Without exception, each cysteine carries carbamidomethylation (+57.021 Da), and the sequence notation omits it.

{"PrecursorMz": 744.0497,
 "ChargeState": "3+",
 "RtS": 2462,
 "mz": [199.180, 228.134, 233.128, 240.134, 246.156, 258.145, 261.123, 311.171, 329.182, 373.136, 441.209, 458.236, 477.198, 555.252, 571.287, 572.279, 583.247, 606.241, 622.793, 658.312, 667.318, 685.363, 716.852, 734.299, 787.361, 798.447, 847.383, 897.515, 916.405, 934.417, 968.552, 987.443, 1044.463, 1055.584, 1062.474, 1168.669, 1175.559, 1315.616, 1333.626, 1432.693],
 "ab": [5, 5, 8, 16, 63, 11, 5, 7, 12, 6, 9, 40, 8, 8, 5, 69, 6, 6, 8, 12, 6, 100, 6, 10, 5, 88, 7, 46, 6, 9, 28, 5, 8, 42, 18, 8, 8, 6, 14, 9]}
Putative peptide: EKAPYTDEQLSAVLLNPDAR - 0.99
Matched intensity: 97%; Bonds covered: 12 of 19; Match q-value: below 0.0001; Protein: Fatty acid synthase subunit alpha (CTHT_0037740, G0S866); Residues: 1675-1694; Protein's organism: Chaetomium thermophilum; Neutral mass: 2229.127 Da
Matched peaks: 228.134 int(LN), 233.128 int(PY-CO), 240.134 b2-H2O, 246.156 y2, 258.145 b2, 261.123 int(PY), 311.171 b3-H2O, 329.182 b3, 373.136 int(DEQ), 441.209 y4-NH3, 458.236 y4, 477.198 int(PYTD), 555.252 y5-NH3, 571.287 b5-H2O, 572.279 y5, 606.241 int(PYTDE), 622.793 b11-H2O++, 658.312 b12-H2O++, 667.318 b12++, 685.363 y6, 716.852 b13++, 734.299 int(PYTDEQ), 787.361 b7-H2O, 798.447 y7, 897.515 y8, 916.405 b8-H2O, 934.417 b8, 968.552 y9, 1044.463 b9-H2O, 1055.584 y10, 1062.474 b9, 1168.669 y11, 1175.559 b10, 1315.616 b12-H2O, 1333.626 b12, 1432.693 b13

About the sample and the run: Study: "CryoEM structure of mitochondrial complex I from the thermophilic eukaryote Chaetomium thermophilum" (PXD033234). Organism(s): Thermochaetoides thermophila. Conditions of this sample: material: purified mitochondrial complex I. Proteolytic enzyme: trypsin. Fragmentation by HCD; spectra measured on Orbitrap Fusion Lumos.